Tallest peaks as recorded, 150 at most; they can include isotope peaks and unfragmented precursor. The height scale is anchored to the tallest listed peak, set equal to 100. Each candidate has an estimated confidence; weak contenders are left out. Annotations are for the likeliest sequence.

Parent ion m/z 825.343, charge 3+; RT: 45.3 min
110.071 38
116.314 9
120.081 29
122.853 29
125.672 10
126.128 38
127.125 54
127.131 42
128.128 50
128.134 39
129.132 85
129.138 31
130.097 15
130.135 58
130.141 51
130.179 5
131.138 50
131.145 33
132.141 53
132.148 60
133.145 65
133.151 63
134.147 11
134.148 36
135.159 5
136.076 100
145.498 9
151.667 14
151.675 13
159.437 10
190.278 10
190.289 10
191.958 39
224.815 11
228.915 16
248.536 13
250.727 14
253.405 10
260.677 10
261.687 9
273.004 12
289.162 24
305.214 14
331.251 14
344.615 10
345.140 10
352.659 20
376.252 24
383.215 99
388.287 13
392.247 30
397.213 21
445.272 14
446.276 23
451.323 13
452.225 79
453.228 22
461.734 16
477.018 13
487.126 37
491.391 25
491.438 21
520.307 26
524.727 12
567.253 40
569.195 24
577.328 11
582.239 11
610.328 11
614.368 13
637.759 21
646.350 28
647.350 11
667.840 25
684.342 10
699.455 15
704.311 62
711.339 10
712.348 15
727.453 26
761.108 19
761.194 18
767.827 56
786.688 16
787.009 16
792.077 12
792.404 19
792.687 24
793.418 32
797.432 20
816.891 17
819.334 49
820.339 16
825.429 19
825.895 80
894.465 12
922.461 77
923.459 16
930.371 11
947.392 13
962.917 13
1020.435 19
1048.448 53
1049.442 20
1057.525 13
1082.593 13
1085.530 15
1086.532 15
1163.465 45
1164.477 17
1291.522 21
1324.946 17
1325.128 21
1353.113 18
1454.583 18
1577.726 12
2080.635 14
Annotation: y3 (289.162), y4 (452.225), y5 (567.253), y6 (704.311), y6++ (352.659), y7 (819.334), y8 (947.392), y9 (1048.448), y9++ (524.727), y10 (1163.465), y10++ (582.239), y11 (1291.522), y12 (1454.583), b1 (392.247), b2 (520.307), b3 (577.328), b6 (1020.435), y8-NH3 (930.371), y11-NH3++ (637.759), b4-H3PO4 (646.350), b5-H3PO4 (793.418), b6-H3PO4 (922.461), b7-H3PO4 (1085.530), b14-H3PO4++ (962.917), precursor-H3PO4+++ (792.687), int. QDT (345.140), immonium H (110.071), immonium F (120.081), immonium Y (136.076), cleaved tag (305.214), reporter ion (126.128), reporter ion (127.125), reporter ion (127.131), reporter ion (128.128), reporter ion (128.134), reporter ion (129.132), reporter ion (129.138), reporter ion (130.135), reporter ion (130.141), reporter ion (131.138), reporter ion (131.145), reporter ion (132.141), reporter ion (132.148), reporter ion (133.145), reporter ion (133.151), reporter ion (134.147), reporter ion (134.148), reporter ion (135.159), y4 13C (453.228), b4-H3PO4 13C (647.350), y7 13C (820.339), b6-H3PO4 13C (923.459), b7-H3PO4 13C (1086.532), y10 13C (1164.477)
Peptide call: [TMTpro]-SQGS[Phospho]FEYQDTQDHDYGGR [secure, 99%]
Monoisotopic mass: 2473.0144 Da | Intensity explained: 61% | Bond coverage: 13 of 17 | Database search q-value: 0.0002 | From protein: Protein bassoon (Bsn, O88737) | Residues: 1233-1250 | Taxon: Mus musculus | Order not shown by the fragments: S4-E6, G16-R18

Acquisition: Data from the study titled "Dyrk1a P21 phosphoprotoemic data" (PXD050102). This one is from Mus musculus. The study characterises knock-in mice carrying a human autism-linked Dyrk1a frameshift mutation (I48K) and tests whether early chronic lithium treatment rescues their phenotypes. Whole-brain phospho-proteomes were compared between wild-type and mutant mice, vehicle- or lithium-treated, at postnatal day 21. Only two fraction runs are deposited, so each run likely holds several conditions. For digestion, trypsin was used. Run on Orbitrap Fusion, fragmented with HCD.